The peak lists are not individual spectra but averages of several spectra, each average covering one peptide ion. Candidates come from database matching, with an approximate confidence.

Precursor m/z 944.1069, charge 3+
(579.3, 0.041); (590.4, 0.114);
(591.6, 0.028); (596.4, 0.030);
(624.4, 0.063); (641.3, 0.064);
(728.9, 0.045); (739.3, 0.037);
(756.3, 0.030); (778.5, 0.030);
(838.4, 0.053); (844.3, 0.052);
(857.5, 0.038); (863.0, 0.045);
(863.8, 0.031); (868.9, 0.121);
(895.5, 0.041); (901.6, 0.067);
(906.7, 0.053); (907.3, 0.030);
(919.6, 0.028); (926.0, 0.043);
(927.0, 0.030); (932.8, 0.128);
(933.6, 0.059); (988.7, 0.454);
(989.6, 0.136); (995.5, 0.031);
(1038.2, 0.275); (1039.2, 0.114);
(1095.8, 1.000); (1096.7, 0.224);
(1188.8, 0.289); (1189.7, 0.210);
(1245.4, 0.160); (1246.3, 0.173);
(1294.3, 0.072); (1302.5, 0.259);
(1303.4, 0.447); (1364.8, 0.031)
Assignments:
590.4	y5
728.9	y13(2+)
778.5	y14(2+)
901.6	y16(2+)
988.7	y18(2+)
1038.2	y19(2+)
1095.8	y20(2+)
1188.8	y21(2+)
1245.4	y22(2+)
1302.5	y23(2+)
868.9	y23(3+)
641.3	b5
756.3	b6
624.4	b5-NH3
739.3	b6-NH3
838.4	b7-NH3
591.6	y5+i
Matches:
1. LLNNWDVCADMVGTFTDTEDPAKFK, 90%
Organism: Homo sapiens; Residues the ladder does not order: C8-A9, D10-M11, G13-D20, P21-K25

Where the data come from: Source organism: Homo sapiens. The fragmentation method was CID. Expect fragment mass errors of up to 0.5 m/z.